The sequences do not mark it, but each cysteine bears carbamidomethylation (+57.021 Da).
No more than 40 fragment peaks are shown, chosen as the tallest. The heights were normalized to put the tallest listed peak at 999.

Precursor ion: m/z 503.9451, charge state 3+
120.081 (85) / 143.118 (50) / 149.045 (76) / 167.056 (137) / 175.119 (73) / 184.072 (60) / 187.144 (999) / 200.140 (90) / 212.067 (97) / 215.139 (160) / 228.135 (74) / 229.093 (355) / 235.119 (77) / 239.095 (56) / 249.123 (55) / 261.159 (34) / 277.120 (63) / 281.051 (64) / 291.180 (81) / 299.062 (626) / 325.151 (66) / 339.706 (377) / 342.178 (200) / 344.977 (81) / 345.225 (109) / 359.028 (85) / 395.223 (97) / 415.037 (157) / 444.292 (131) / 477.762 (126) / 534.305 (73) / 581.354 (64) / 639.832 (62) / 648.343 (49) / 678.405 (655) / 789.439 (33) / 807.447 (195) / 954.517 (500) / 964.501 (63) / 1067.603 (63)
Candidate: TLNNIFEPHVAVR, 99%
Modified residues: none
Calculated mass: 1508.8100 Da
Precursor error: +2.3 ppm
Bonds covered: 9 of 12
From protein: Small ribosomal subunit protein uS2m (MRPS2, Q9Y399)
Protein positions: 198-210
Precursor neutral mass: 1508.813 Da
Matched peaks: 120.08 imm. F, 175.12 y1, 187.14 a2, 200.14 int. LN-CO, 215.14 b2, 228.14 int. LN, 229.09 int. NN, 235.12 int. PH, 249.12 int. FE-CO, 261.16 int. IF, 277.12 int. FE, 291.18 y5(2+), 339.71 y6(2+), 342.18 int. LNN, 345.23 y3, 395.22 y7-H2O(2+), 444.29 y4, 477.76 y8(2+), 534.31 y9(2+), 581.35 y5, 639.83 y11-NH3(2+), 648.34 y11(2+), 678.41 y6, 789.44 y7-H2O, 807.45 y7, 954.52 y8, 1067.60 y9

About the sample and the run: Organism(s): Homo sapiens. Which fragmentation method? HCD.